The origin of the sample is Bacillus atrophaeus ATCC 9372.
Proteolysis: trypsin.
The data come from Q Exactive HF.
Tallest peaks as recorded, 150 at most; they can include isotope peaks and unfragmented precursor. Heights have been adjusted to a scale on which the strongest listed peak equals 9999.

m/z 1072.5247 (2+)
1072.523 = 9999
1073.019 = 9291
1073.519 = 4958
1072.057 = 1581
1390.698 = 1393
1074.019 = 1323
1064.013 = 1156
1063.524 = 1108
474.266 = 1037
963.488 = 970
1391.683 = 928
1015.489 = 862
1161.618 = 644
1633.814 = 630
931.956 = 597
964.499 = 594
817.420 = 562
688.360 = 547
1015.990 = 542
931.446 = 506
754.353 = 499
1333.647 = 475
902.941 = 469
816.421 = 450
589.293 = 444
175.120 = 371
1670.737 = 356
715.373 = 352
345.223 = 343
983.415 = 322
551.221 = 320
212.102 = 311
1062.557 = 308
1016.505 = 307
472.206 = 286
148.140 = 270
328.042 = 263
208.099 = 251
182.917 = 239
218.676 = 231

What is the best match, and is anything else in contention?
GGPAGGDGGKGGDVVFQVDEGLR
Est. probability: 0.99
Other candidates: none in contention

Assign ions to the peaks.
175.120  y1
212.102  b3
345.223  y3
472.206  int. QVDE
474.266  y4
551.221  b8-H2O
589.293  y5
688.360  y6
754.353  b10
816.421  y7
902.941  y18^2
931.446  y19^2
931.956  y19^2 iso1
963.488  y8
964.499  y8 iso1
983.415  b13
1015.489  y21^2
1015.990  y21^2 iso1
1062.557  y9
1063.524  precursor-H2O^2
1072.523  precursor^2
1073.019  precursor^2 iso1
1073.519  precursor^2 iso2
1074.019  precursor^2 iso3
1161.618  y10
1390.698  y13

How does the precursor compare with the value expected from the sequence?
Calculated m/z: 1072.5220; error: +2.5 ppm.

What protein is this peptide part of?
GTPase Obg (obgE, A0ABM5LZJ7), residues 31 to 53.